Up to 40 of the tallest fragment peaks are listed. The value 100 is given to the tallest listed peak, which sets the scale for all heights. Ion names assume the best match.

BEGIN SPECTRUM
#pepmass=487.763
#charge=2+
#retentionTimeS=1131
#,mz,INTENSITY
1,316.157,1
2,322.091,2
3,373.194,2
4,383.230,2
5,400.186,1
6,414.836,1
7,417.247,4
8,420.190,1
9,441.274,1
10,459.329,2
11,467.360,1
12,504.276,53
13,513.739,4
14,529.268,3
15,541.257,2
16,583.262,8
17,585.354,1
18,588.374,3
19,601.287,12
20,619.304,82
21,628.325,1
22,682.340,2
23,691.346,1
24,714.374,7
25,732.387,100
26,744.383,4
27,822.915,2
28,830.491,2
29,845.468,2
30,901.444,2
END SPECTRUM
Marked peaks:
417.247  y3
504.276  y4
619.304  y5
732.387  y6
845.468  y7
601.287  y5-H2O
714.374  y6-H2O
Leading candidate: EILDSIER
Match probability: 99%
Close rivals: nothing close
Calculated mass: 973.5080 Da
Matched intensity: 83%
Bonds covered: 5 of 7
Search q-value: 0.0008
Precursor neutral mass: 973.511 Da

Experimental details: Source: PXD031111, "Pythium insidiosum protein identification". organism=Pythium sp. PV So7. Cell-free culture filtrate from Sabouraud dextrose broth cultures (7 days), concentrated, separated by SDS-PAGE, gel lanes cut and in-gel trypsin digested; nano-LC C18 (45 min gradient), micrOTOF-Q II data-dependent MS/MS; Mascot search against the Pi-S genome. Sample conditions: strain: Pi-S; material: cell-free culture filtrate; medium: Sabouraud dextrose broth; time: 7 days; treatment: 37 °C (body temperature). The peptides come from proteins digested with trypsin. The instrument was Bruker Daltonics micrOTOF series.